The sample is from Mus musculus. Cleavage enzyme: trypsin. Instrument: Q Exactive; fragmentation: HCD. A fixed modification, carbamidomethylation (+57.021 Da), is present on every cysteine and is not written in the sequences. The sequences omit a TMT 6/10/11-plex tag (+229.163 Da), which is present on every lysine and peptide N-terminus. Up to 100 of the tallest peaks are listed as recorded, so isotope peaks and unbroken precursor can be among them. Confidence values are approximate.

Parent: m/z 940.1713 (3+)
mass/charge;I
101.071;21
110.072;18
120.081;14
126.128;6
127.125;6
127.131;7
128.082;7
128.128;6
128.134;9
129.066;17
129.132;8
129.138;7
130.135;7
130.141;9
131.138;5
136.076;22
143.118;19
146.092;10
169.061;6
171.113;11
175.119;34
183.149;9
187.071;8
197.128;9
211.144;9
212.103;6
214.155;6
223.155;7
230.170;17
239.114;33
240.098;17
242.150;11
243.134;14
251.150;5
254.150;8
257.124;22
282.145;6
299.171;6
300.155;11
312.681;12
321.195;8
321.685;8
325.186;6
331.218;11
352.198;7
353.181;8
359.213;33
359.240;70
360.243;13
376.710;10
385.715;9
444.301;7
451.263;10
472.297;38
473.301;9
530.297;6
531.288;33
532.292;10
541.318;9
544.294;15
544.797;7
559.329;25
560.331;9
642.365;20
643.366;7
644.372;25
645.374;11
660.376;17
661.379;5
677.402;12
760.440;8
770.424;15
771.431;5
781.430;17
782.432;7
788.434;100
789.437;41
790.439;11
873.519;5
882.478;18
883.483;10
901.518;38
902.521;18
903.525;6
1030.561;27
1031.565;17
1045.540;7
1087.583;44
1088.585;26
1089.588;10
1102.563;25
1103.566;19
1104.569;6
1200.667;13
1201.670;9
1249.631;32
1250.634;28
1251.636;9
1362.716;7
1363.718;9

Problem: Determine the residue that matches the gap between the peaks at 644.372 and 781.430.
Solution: Delta = 137.058; match: histidine (H) (residue mass 137.059).

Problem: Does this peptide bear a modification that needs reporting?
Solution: No.

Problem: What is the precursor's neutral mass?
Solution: 2817.492 Da. Working: subtract the proton mass 1.00728 from the m/z, then multiply by 3.

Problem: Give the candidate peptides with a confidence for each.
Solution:
- EISTQIEGIQQIFGYTHIGDALR (secure, 99%)

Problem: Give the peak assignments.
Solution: 101.07 imm. Q; 110.07 imm. H; 120.08 imm. F; 126.13 reporter; 127.13 reporter; 127.13 reporter; 128.13 reporter; 128.13 reporter; 129.13 reporter; 129.14 reporter; 130.14 reporter; 130.14 reporter; 131.14 reporter; 136.08 imm. Y; 143.12 int GI-CO; 169.06 int EG-H2O; 171.11 int GI; 175.12 y1; 187.07 int EG; 214.16 int QI-CO; 223.16 int HI-CO; 230.17 whole tag; 239.11 int TH; 242.15 int QI; 243.13 int IE; 251.15 int HI; 257.12 int QQ; 282.15 int IEG-H2O; 299.17 int GIQ; 300.16 int IEG; 331.22 a1; 352.20 int THI; 359.21 b1; 359.24 y3; 360.24 y3 13C; 444.30 a2; 472.30 b2; 473.30 b2 13C; 531.29 y5; 532.29 y5 13C; 541.32 b3-H2O; 559.33 b3; 560.33 b3 13C; 642.37 b4-H2O; 643.37 b4-H2O 13C; 644.37 y6; 645.37 y6 13C; 660.38 b4; 661.38 b4 13C; 760.44 a5; 770.42 b5-H2O; 771.43 b5-H2O 13C; 781.43 y7; 782.43 y7 13C; 788.43 b5; 789.44 b5 13C; 790.44 b5 13C2; 873.52 a6; 882.48 y8; 883.48 y8 13C; 901.52 b6; 902.52 b6 13C; 903.53 b6 13C2; 1030.56 b7; 1031.57 b7 13C; 1045.54 y9; 1087.58 b8; 1088.59 b8 13C; 1089.59 b8 13C2; 1102.56 y10; 1103.57 y10 13C; 1104.57 y10 13C2; 1200.67 b9; 1201.67 b9 13C; 1249.63 y11; 1250.63 y11 13C; 1251.64 y11 13C2; 1362.72 y12; 1363.72 y12 13C

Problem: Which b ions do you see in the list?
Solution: b1, b2, b3, b4, b5, b6, b7, b8 and b9.

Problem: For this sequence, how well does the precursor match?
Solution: The calculated value is m/z 940.1694, and the resulting error is +2.0 ppm.

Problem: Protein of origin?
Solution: Collagen alpha-6(VI) chain (Col6a6, Q8C6K9), residues 1061 to 1083.